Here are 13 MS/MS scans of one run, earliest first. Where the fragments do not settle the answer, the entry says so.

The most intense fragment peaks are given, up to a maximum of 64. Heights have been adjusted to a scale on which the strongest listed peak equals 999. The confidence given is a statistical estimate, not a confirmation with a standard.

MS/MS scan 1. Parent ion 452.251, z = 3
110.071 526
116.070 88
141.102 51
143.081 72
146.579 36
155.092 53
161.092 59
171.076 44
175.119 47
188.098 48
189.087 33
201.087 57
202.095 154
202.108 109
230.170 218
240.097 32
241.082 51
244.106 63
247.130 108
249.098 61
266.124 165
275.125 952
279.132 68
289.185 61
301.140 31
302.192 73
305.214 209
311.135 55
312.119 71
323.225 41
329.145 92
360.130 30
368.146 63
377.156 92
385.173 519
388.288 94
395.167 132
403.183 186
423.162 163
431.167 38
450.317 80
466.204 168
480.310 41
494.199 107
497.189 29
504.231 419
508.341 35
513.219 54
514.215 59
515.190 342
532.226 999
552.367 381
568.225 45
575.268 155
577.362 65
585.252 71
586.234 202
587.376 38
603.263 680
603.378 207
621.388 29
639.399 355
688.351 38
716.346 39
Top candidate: HHQEALSTK[TMTpro] [99%]
Share of listed intensity explained: 72% | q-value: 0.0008
Assigned peaks:
110.071,immonium H
161.092,int. ST-CO
171.076,int. ST-H2O
189.087,int. ST
201.087,int. EA
202.095,b3^2
247.130,a2
266.124,int. HQ
275.125,b2
305.214,intact tag
311.135,int. QEA-H2O
329.145,int. QEA
377.156,int. HQE-H2O
385.173,b3-H2O
395.167,int. HQE
403.183,b3
466.204,int. HQEA
504.231,a4
514.215,b4-H2O
532.226,b4
552.367,y2
575.268,a5
585.252,b5-H2O
586.234,b5-NH3
603.263,b5
621.388,y3-H2O
639.399,y3
688.351,a6
716.346,b6

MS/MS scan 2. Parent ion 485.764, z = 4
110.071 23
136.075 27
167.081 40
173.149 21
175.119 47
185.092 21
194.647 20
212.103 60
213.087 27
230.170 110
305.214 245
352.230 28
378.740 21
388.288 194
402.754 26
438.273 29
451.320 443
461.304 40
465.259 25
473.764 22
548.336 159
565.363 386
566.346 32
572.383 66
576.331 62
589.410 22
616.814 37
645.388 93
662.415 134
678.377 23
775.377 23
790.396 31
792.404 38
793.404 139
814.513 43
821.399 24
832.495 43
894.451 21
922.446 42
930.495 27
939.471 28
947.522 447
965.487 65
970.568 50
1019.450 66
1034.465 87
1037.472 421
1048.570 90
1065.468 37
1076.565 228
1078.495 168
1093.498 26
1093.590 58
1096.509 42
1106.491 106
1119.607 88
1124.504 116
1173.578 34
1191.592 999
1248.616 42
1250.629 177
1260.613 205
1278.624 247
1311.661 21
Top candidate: K[TMTpro]RNEDEDSPNK[TMTpro] [60%]; else [TMTpro]-KRNEDEDSPNK[TMTpro] [35%]
Assigned peaks under the best match:
167.081,int. SP-H2O
185.092,int. SP
212.103,int. PN
305.214,intact tag
352.230,b3^2
451.320,y1
465.259,b5-H2O^2
548.336,y2-NH3
565.363,y2
572.383,b2-NH3
589.410,b2
645.388,y3-NH3
662.415,y3
832.495,b4
930.495,b5-NH3
947.522,b5
1048.570,a6
1076.565,b6
1173.578,b7-H2O
1191.592,b7
1250.629,a8
1260.613,b8-H2O
1278.624,b8

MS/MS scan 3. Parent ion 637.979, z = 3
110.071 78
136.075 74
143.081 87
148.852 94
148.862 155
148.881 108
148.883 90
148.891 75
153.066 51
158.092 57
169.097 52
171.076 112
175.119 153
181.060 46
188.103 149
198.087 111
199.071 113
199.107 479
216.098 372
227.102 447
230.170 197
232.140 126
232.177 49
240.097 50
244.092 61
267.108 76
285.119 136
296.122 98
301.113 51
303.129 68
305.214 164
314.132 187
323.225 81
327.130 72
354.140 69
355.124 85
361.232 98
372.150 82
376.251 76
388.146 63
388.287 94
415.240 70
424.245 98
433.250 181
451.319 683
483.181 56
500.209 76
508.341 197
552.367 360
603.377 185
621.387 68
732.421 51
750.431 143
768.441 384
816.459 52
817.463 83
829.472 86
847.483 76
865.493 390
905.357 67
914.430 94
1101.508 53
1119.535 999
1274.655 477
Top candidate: NTSSQSQGDAAPESTK[TMTpro] [90%]
Share of listed intensity explained: 43% | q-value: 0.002
Assigned peaks:
188.103,a2
198.087,b2-H2O
199.071,b2-NH3
216.098,b2
244.092,int. GDA
285.119,b3-H2O
296.122,int. PES-H2O
301.113,int. QGD
303.129,b3
305.214,intact tag
314.132,int. PES
372.150,b4-H2O
388.146,int. SQGD
424.245,y5-H2O^2
433.250,y5^2
451.319,y1
500.209,b5-H2O
552.367,y2
621.387,y3-H2O
750.431,y4-H2O
768.441,y4
847.483,y5-H2O
865.493,y5
905.357,b9

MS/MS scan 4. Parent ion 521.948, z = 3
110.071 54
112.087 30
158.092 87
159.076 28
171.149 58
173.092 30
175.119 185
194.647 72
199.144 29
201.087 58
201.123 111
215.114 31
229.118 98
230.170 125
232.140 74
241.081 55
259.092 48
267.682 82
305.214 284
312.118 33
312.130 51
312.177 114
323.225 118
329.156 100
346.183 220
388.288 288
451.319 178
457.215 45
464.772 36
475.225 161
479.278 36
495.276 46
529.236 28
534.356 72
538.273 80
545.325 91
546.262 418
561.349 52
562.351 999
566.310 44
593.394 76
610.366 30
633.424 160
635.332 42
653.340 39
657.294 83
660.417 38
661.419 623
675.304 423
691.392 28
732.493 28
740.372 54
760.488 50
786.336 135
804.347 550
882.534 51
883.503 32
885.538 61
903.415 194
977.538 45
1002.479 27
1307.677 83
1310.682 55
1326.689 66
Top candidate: K[TMTpro]EVVEEAENGR [90%]; else [TMTpro]-KEVVEEAENGR [10%]
Share of listed intensity explained: 72% | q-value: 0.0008
Assigned peaks under the best match:
112.087,immonium R-NH3
158.092,y1-NH3
171.149,int. VV-CO
173.092,int. EA-CO
175.119,y1
199.144,int. VV
201.087,int. EA
201.123,int. EV-CO
215.114,y2-NH3
229.118,int. EV
232.140,y2
241.081,int. EE-H2O
259.092,int. EE
305.214,intact tag
329.156,y3-NH3
346.183,y3
457.215,y4-H2O
475.225,y4
529.236,y5-NH3
534.356,a2
545.325,b2-NH3
546.262,y5
562.351,b2
633.424,a3
657.294,y6-H2O
661.419,b3
675.304,y6
732.493,a4
760.488,b4
786.336,y7-H2O
804.347,y7
903.415,y8
1002.479,y9

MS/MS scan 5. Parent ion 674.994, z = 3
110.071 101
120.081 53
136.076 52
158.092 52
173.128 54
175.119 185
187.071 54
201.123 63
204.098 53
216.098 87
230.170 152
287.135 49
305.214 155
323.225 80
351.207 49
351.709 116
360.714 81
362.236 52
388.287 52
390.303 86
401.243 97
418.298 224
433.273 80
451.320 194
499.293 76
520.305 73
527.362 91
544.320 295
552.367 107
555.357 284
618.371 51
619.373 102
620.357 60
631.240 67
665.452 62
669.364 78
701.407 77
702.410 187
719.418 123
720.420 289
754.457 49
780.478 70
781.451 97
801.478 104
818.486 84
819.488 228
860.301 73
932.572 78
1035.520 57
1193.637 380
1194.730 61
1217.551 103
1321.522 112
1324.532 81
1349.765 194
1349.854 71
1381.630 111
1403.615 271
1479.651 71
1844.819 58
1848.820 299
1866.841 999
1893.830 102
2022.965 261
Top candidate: [TMTpro]-LSDGESFSQSDLQAGR with a sodium ion in place of a proton (+21.982 Da); the site is not settled [40%]; else another sequence or form [60%]
Assigned peaks:
120.081,immonium F
158.092,y1-NH3
175.119,y1
305.214,intact tag
390.303,a1
418.298,b1
544.320,y5
620.357,b3
1403.615,y13
1479.651,b11
2022.965,precursor

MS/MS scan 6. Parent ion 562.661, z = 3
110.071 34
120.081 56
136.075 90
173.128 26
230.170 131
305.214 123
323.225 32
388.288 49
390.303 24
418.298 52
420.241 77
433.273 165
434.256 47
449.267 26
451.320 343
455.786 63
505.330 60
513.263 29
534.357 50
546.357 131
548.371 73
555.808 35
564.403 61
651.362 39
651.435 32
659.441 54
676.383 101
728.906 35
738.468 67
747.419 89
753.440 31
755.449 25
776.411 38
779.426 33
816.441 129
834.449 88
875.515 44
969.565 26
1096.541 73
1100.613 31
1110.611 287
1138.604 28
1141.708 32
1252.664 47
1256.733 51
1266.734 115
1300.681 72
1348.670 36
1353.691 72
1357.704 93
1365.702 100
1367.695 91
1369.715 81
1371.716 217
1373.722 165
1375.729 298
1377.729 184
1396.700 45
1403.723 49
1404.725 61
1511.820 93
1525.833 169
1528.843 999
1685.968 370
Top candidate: unidentified

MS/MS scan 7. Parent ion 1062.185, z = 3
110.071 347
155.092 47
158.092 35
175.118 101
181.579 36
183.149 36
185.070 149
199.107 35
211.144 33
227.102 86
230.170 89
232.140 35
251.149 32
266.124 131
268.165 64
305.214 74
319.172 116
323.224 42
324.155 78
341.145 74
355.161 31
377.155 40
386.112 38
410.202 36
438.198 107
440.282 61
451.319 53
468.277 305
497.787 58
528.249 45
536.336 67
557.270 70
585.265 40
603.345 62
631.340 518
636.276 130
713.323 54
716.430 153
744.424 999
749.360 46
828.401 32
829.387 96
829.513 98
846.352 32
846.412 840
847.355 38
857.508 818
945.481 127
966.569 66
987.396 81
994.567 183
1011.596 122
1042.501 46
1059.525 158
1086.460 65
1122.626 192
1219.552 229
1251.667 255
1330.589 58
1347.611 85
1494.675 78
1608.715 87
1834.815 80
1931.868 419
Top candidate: [TMTpro]-YYLIHQEPPENFQC[Carbamidomethyl]NVPLGMESGR at M+2 [99%]
Share of listed intensity explained: 89% | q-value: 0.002
Assigned peaks:
110.071,immonium H
158.092,y1-NH3
175.118,y1
183.149,int. PL-CO
199.107,int. EP-CO
211.144,int. PL
227.102,int. EP
232.140,y2
251.149,int. IH
266.124,int. HQ
268.165,int. PLG
305.214,intact tag
319.172,y3
324.155,int. EPP
341.145,int. PEN
355.161,int. QEP
438.198,int. PPEN
440.282,a1
468.277,b1
497.787,b5^2
528.249,int. PLGME
585.265,int. PPENF
603.345,a2
631.340,b2
636.276,y6
713.323,int. PPENFQ
716.430,a3
744.424,b3
749.360,y7
828.401,y8-H2O
829.387,y8-NH3
829.513,a4
846.412,y8
857.508,b4
945.481,y9
966.569,a5
994.567,b5
1042.501,y10-NH3
1059.525,y10
1122.626,b6
1219.552,y11
1251.667,b7
1330.589,y12-NH3
1347.611,y12
1494.675,y13
1608.715,y14
1834.815,y16
1931.868,y17

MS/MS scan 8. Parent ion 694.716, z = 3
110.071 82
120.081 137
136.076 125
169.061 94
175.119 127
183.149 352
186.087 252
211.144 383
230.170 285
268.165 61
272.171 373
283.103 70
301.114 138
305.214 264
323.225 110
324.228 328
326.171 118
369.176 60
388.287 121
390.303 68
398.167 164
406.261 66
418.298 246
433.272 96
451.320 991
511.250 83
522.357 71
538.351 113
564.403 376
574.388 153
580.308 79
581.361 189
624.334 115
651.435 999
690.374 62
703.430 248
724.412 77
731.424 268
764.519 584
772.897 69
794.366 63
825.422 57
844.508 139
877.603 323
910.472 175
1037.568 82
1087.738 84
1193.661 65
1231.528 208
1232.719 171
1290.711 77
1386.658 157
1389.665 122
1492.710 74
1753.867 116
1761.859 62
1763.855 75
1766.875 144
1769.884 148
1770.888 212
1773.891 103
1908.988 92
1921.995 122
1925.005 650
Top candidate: unknown

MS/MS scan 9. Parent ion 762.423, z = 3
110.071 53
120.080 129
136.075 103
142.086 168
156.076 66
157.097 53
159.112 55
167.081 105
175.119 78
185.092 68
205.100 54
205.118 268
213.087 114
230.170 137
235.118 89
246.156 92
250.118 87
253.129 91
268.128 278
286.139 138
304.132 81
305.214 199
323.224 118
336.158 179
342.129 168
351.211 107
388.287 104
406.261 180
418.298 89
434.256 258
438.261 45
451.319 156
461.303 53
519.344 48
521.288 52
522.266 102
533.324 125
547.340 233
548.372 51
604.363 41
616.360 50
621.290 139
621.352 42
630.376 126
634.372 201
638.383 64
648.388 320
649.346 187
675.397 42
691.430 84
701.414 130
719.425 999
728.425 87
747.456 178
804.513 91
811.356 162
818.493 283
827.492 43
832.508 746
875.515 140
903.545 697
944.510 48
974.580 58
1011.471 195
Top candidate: [TMTpro]-TDGALLVNAM[Oxidation]FFK[TMTpro]PH [85%]; else another sequence or form [15%]
Share of listed intensity explained: 13% | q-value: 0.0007
Assigned peaks:
110.071,immonium H
120.080,immonium F
156.076,y1
235.118,y2-H2O
253.129,y2
305.214,intact tag
406.261,b1
521.288,b2
621.352,a4
649.346,b4
875.515,b6
974.580,b7

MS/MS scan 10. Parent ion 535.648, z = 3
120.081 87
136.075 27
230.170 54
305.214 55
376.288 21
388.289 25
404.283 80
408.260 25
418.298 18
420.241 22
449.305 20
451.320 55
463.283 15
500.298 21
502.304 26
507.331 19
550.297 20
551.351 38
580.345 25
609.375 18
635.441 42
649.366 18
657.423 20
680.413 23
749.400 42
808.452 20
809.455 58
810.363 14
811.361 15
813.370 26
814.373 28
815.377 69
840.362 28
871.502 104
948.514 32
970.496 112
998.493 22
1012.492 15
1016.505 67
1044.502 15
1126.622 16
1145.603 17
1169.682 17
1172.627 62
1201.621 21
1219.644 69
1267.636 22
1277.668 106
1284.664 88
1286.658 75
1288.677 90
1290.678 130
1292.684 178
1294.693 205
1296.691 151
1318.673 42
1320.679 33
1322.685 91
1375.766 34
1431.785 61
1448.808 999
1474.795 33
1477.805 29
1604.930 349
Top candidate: [TMTpro]-MNVLADALK[TMTpro] plus a sodium ion in place of a proton (+21.982 Da), site not determined [40%]; else another sequence or form [60%]
Assigned peaks:
305.214,intact tag
408.260,a1
451.320,y1
550.297,b2
635.441,y3
649.366,b3
970.496,b6
1169.682,y8
1604.930,precursor

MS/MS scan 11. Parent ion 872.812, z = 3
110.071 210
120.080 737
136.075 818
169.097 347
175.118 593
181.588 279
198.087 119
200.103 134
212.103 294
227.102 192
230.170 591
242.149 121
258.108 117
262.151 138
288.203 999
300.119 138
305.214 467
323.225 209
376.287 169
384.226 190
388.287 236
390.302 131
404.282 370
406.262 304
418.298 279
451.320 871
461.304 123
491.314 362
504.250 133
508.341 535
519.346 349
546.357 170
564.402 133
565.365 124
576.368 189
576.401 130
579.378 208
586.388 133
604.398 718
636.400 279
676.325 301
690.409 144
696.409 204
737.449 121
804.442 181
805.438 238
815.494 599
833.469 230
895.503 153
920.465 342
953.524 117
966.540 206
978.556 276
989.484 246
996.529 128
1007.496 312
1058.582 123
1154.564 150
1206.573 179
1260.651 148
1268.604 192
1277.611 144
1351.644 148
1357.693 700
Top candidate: [TMTpro]-VSLPNYPAIPSDATLEIQN[Deamidated]LR [98%]
Share of listed intensity explained: 37%
Assigned peaks:
136.075,immonium Y
175.118,y1
288.203,y2
300.119,int. PSD
305.214,intact tag
376.287,a1
404.282,b1
491.314,b2
576.401,a3
586.388,b3-H2O
604.398,b3
815.494,b5
978.556,b6
1058.582,y9
1260.651,y11
1357.693,y12

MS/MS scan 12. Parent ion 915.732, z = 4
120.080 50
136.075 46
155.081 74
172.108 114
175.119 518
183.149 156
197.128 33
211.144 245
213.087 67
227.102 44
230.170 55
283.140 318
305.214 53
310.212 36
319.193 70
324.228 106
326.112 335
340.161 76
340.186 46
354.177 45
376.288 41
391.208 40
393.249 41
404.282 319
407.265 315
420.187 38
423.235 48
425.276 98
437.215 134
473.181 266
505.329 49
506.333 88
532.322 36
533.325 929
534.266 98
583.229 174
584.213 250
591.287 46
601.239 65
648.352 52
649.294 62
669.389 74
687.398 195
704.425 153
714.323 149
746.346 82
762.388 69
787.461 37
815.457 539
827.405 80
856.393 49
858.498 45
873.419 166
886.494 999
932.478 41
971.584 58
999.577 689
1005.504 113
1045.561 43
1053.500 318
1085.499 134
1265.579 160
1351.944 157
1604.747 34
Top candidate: [TMTpro]-VEPGQAIPLITVPGQGPPPGGQPDPELLQFC[Trioxidation]R [40%]; else another sequence or form [60%]
Assigned peaks:
120.080,immonium F
155.081,int. PG
175.119,y1
183.149,int. IP-CO
197.128,int. VP
211.144,int. IP
213.087,int. PD
227.102,int. EP
283.140,int. PGQ
305.214,intact tag
324.228,int. IPL
326.112,y2
340.161,int. PGQG
340.186,int. PEL
354.177,int. PGQA
376.288,a1
404.282,b1
425.276,int. PLIT
437.215,int. PGQGP
473.181,y3
505.329,a2
533.325,b2
534.266,int. PGQGPP
583.229,y4-H2O
584.213,y4-NH3
601.239,y4
669.389,b4-H2O
687.398,b4
714.323,y5
787.461,a5
815.457,b5
827.405,y6
858.498,a6
886.494,b6
971.584,a7
999.577,b7
1053.500,y8
1265.579,y10
1604.747,y14

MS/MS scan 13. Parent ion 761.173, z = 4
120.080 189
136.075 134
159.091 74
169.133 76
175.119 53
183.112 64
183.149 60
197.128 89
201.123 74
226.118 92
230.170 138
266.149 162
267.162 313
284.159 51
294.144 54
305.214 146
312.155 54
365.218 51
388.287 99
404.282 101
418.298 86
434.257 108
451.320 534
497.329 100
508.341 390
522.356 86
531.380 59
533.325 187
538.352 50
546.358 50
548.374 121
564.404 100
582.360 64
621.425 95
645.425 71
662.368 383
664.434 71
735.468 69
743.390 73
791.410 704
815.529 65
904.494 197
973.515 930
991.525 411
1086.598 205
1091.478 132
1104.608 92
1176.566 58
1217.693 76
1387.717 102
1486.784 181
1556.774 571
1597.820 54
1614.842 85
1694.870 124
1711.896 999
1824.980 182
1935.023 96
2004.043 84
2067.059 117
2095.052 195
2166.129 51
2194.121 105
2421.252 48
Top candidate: [TMTpro]-EVEEISLLLPQVEEC[Carbamidomethyl]VLNLGK[TMTpro], carrying a sodium ion in place of a proton (+21.982 Da) at an undetermined site [90%]
Assigned peaks:
183.112,int. IS-H2O
201.123,int. IS
226.118,int. PQ
305.214,intact tag
434.257,b1
451.320,y1
508.341,y2
533.325,b2
621.425,y3
662.368,b3
735.468,y4
791.410,b4
904.494,b5
973.515,b6-H2O
991.525,b6
1086.598,b7-H2O
1104.608,b7
1217.693,b8
1387.717,y9
1486.784,y10
1597.820,y11-NH3
1614.842,y11
1694.870,y12-NH3
1711.896,y12
1824.980,y13
1935.023,b14
2067.059,a15
2095.052,b15
2166.129,a16
2194.121,b16
2421.252,b18

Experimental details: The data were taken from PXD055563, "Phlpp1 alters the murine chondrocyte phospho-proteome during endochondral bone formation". Organism of origin: Mus musculus. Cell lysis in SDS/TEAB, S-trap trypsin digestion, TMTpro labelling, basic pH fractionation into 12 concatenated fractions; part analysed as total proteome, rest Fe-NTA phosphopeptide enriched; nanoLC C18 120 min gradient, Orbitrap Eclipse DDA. Sample details: material: chondrocytes; extract: total protein (unenriched); fraction: 04. Digestion enzyme: trypsin.